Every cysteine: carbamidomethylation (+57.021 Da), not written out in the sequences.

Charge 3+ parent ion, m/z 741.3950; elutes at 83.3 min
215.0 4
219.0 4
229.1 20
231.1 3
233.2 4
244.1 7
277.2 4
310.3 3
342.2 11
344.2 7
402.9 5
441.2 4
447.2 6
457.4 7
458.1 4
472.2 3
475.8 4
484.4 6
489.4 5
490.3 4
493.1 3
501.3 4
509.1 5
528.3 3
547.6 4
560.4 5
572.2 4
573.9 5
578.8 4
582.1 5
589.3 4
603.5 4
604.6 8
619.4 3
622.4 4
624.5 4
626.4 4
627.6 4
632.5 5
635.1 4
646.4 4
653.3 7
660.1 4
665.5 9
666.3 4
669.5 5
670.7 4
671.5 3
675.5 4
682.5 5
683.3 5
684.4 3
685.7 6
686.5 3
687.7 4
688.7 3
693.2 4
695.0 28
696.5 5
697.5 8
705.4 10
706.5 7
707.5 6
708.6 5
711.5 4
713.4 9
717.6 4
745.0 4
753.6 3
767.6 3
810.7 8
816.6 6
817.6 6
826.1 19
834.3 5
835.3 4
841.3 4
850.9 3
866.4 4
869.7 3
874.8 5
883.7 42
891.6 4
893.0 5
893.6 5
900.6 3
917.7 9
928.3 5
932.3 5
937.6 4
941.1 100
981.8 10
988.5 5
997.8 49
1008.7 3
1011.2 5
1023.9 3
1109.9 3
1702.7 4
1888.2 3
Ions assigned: b2 = 229.1, b3 = 342.2, b4 = 457.4, y5 = 604.6, y18^3 = 665.5, y13^2 = 695.0, y6 = 717.6, b14^2 = 753.6, b7-H2O = 816.6, y15^2 = 826.1, y16^2 = 883.7, y8-NH3 = 900.6, y8 = 917.7, y17^2 = 941.1, y18^2 = 997.8
Best candidate: DLLDDYVNTQGASLLTLSRK
Conf.: very likely, 90%
PTMs: none
Molecular formula: C96H160N26O34
Intensity explained: 45%
Observed mass: 2221.163 Da
Order not shown by the fragments: D1-L2, Y6-V7, N8-A12, S13-L14, T16-K20

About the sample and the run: Organism of origin: Ovis aries. Experimental condition: strain: Ile-de-France; material: granulosa cells from preovulatory follicles; fraction: gel band 1. The protein sample was treated with trypsin for digestion. Acquisition was done on LTQ Orbitrap Velos. Fragment tolerance: 0.5 m/z.